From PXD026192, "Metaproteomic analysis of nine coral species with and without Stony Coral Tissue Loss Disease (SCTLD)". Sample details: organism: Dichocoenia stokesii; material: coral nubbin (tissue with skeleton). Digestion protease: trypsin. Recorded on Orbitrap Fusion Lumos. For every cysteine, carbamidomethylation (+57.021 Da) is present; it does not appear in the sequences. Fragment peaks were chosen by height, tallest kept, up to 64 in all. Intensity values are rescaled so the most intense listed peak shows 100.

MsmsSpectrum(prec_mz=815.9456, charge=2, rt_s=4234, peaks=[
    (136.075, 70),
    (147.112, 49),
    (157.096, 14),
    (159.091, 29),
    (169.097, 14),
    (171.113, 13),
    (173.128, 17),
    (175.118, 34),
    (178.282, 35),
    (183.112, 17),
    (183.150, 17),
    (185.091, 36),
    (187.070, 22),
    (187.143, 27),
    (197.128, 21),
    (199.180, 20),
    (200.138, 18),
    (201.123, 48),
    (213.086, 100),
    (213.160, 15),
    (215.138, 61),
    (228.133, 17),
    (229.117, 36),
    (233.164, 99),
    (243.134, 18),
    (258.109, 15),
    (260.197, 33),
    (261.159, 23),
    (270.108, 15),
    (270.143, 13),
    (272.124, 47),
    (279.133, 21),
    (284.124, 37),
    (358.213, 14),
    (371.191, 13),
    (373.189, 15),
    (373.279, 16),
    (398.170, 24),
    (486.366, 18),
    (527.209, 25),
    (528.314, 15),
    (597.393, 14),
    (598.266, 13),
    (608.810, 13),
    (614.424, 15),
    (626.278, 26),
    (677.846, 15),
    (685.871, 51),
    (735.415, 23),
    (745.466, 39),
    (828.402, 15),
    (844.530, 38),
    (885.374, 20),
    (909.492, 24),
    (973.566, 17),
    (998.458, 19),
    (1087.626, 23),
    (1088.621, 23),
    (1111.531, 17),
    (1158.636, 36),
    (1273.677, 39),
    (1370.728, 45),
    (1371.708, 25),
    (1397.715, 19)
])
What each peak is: -
Assignment: unknown